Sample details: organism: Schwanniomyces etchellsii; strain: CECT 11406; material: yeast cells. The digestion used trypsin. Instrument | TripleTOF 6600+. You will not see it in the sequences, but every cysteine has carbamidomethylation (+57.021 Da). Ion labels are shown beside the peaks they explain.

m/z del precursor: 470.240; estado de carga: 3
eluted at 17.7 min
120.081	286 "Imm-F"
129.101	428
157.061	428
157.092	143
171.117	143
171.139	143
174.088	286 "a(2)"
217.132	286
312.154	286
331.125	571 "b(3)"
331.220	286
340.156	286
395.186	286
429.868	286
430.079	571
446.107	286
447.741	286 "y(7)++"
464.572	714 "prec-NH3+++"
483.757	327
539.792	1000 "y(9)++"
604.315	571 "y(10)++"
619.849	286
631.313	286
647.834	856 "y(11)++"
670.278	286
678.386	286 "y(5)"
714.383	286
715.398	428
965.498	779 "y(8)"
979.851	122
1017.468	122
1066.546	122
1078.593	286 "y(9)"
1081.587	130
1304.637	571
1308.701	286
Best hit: NSELATDDFLKR
Estimated confidence: near certain, 99%
Other contenders: none close
Mods: none
Molecular formula: C60H97N17O22
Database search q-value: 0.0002
Precursor neutral mass: 1407.698 Da
Order taken from the database: T6-D7, D8-R12